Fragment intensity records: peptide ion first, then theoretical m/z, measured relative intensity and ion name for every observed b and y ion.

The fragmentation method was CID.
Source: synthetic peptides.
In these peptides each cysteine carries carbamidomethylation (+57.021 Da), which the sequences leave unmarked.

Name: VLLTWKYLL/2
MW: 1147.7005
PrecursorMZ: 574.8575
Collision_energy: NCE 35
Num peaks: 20
213.160 36 b2
245.186 11 y2
326.244 18 b3
371.237 1 b6^2
408.249 3 y3
412.239 1 y6^2
427.292 19 b4
452.768 8 b7^2
468.781 24 y7^2
509.310 27 b8^2
525.323 4 y8^2
536.344 15 y4
613.371 9 b5
722.424 44 y5
741.466 3 b6
823.471 62 y6
904.529 25 b7
936.555 100 y7
1017.613 33 b8
1049.639 3 y8

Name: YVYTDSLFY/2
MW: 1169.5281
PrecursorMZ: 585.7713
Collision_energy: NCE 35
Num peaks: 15
182.081 32 y1
263.139 4 b2
329.150 31 y2
426.202 5 b3
442.234 6 y3
527.250 8 b4
529.266 15 y4
642.277 11 b5
644.293 4 y5
729.309 7 b6
745.340 6 y6
842.393 32 b7
908.404 4 y7
989.461 100 b8
1007.472 1 y8

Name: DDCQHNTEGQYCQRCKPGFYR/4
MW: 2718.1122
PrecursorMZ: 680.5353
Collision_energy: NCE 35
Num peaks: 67
231.061 4 b2
243.129 1 y3^2
309.822 1 y7^3
320.166 25 y5^2
338.182 2 y2
361.855 1 y8^3
384.214 2 y6^2
385.630 2 b6^2
391.092 6 b3
404.542 3 y9^3
436.154 4 b7^2
457.885 3 y10^3
464.229 6 y7^2
485.251 5 y3
500.675 5 b8^2
512.240 11 y11^3
519.150 5 b4
529.186 5 b9^2
542.272 19 y4
542.279 19 y8^2
554.926 6 y12^3
573.933 25 y13^3
593.215 7 b10^2
598.230 9 b14^3
606.309 10 y9^2
616.947 15 y14^3
639.325 100 y5
650.630 24 y15^3
651.574 6 b15^3
656.209 16 b5
674.747 11 b11^2
686.324 8 y10^2
688.644 10 y16^3
694.272 2 b16^3
726.623 3 b17^3
734.330 78 y17^3
745.630 3 b18^3
754.762 2 b12^2
767.856 74 y11^2
770.252 13 b6
777.016 12 y18^3
794.653 2 b19^3
818.791 6 b13^2
830.360 39 y19^3
831.885 25 y12^2
849.007 4 b20^3
860.396 100 y13^2
868.702 4 y20^3
871.300 12 b7
924.917 27 y14^2
927.451 6 y7
975.441 11 y15^2
976.857 8 b15^2
1000.343 11 b8
1032.462 10 y16^2
1040.905 10 b16^2
1057.364 4 b9
1083.552 1 y8
1089.431 1 b17^2
1100.992 3 y17^2
1165.021 1 y18^2
1185.422 8 b10
1191.476 1 b19^2
1211.610 1 y9
1273.008 1 b20^2
1348.486 1 b11
1508.516 1 b12

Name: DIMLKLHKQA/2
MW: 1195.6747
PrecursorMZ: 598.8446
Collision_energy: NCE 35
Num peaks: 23
218.114 10 y2
229.118 18 b2
301.173 1 b5^2
346.208 23 y3
360.159 30 b3
362.727 3 y6^2
419.269 9 y7^2
426.244 2 b7^2
473.243 13 b4
483.267 30 y4
484.789 66 y8^2
490.292 27 b8^2
541.331 46 y9^2
554.321 100 b9^2
601.338 1 b5
714.422 19 b6
724.446 37 y6
837.531 34 y7
851.481 33 b7
968.571 23 y8
979.576 45 b8
1081.655 1 y9
1107.634 1 b9

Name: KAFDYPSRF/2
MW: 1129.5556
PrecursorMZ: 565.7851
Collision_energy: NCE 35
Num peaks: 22
166.086 1 y1
200.139 4 b2
313.153 1 b5^2
322.187 1 y2
335.171 1 y5^2
347.208 5 b3
361.679 1 b6^2
392.685 1 y6^2
405.195 1 b7^2
409.219 2 y3
462.235 49 b4
466.219 1 y7^2
483.246 9 b8^2
506.272 44 y4
625.298 11 b5
669.336 100 y5
722.351 1 b6
784.362 24 y6
809.383 1 b7
931.431 45 y7
965.484 1 b8
1002.468 45 y8

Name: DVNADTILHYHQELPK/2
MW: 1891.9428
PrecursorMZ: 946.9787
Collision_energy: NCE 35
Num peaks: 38
329.146 1 b3
357.250 2 y3
400.183 2 b4
486.292 2 y4
490.246 1 b9^2
515.210 2 b5
526.270 1 y8^2
614.351 4 y5
616.257 3 b6
639.354 1 y10^2
640.307 1 b11^2
689.878 9 y11^2
704.336 4 b12^2
729.341 3 b7
747.391 3 y12^2
751.410 21 y6
768.857 25 b13^2
782.910 4 y13^2
825.400 17 b14^2
839.931 7 y14^2
842.425 4 b8
873.926 4 b15^2
889.465 16 y15^2
914.473 100 y7
979.484 8 b9
1051.532 20 y8
1142.548 7 b10
1164.616 16 y9
1277.700 3 y10
1279.607 6 b11
1378.748 3 y11
1407.665 3 b12
1493.775 2 y12
1536.708 5 b13
1564.812 1 y13
1649.792 17 b14
1678.855 1 y14
1746.845 1 b15

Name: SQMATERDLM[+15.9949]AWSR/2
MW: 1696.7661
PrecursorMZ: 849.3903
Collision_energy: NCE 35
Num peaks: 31
262.151 3 y2
347.138 3 b3
418.175 1 b4
448.230 6 y3
460.201 1 b8^2
516.743 2 b9^2
519.223 9 b5
519.267 9 y4
525.761 13 y8^2
590.260 3 b10^2
590.282 3 y9^2
640.806 1 y10^2
648.266 3 b6
666.303 3 y5
676.325 3 y11^2
741.845 8 y12^2
762.334 3 b13^2
779.387 43 y6
804.367 15 b7
894.414 8 y7
919.394 100 b8
1032.478 8 b9
1050.515 3 y8
1179.513 6 b10
1179.557 6 y9
1250.550 8 b11
1280.605 1 y10
1351.642 1 y11
1436.630 6 b12
1482.683 1 y12
1523.662 9 b13

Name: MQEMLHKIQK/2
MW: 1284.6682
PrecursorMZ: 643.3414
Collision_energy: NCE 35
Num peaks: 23
260.106 14 b2
275.171 13 y2
327.208 10 y5^2
385.670 11 b6^2
388.255 21 y3
389.149 17 b3
449.271 7 y7^2
449.717 7 b7^2
506.259 17 b8^2
513.792 50 y8^2
516.350 34 y4
520.189 32 b4
570.289 100 b9^2
633.273 28 b5
653.409 29 y5
766.493 30 y6
770.332 31 b6
897.534 30 y7
898.427 41 b7
1011.511 30 b8
1026.576 29 y8
1139.570 44 b9
1154.635 1 y9

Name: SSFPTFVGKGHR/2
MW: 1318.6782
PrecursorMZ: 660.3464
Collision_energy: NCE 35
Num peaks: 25
312.178 3 y2
322.140 1 b3
327.196 1 y6^2
369.199 11 y3
419.193 1 b4
451.254 3 y8^2
476.250 1 b9^2
497.294 7 y4
499.780 100 y9^2
520.240 1 b5
554.316 36 y5
573.291 27 b11^2
573.314 27 y10^2
616.830 6 y11^2
653.384 20 y6
667.309 1 b6
766.377 4 b7
800.453 13 y7
823.398 1 b8
901.500 9 y8
951.493 1 b9
998.553 39 y9
1008.515 2 b10
1145.574 11 b11
1145.621 11 y10

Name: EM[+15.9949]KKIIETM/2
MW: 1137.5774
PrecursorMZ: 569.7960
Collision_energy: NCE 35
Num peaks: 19
251.106 92 y2
267.141 1 b4^2
277.085 13 b2
380.149 23 y3
380.225 23 b6^2
405.180 5 b3
431.757 9 y7^2
493.233 15 y4
495.270 66 b8^2
505.275 100 y8^2
533.275 9 b4
606.317 10 y5
646.359 9 b5
734.412 31 y6
759.443 36 b6
862.507 36 y7
888.486 47 b7
989.534 10 b8
1009.542 1 y8